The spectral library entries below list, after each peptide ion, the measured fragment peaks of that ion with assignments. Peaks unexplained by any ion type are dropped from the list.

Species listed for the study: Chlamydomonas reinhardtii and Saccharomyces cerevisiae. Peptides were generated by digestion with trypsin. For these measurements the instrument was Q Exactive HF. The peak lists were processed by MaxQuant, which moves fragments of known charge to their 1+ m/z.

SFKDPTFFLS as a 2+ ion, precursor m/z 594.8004
  120.0811:100 <imm(F)>
  86.0970:94 <imm(L/I)>
  823.3996:30 <b7>
  970.4675:24 <b8>
  207.1134:17 <a2>
  219.1333:15 <y2>
  84.0813:13 <imm(K-17)>
  478.2296:12 <b4>
  201.1236:9 <y2-18>
  233.1658:9 <internal FL-28>
  658.3196:8 <b6-18>
  235.1078:5 <b2>
  261.1608:5 <internal FL>
  676.3255:5 <b6>
  493.2462:5 <internal PTFF>
Match probability: 0.99

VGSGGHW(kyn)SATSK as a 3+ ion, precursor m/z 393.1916
  129.1024:100 <a2>
  84.0813:48 <imm(K-17)>
  110.0716:44 <imm(H)>
  1060.4775:38 <y11-18>
  147.1129:37 <y1>
  234.1449:36 <y2>
  1078.4900:33 <y11>
  683.3340:30 <y6>
  493.2632:25 <y5>
  130.0868:24 <y1-17>
  157.0970:22 <b2>
  820.3922:20 <y7>
  1021.4697:18 <y10>
  467.7239:13 <y9^2>
Match probability: 0.90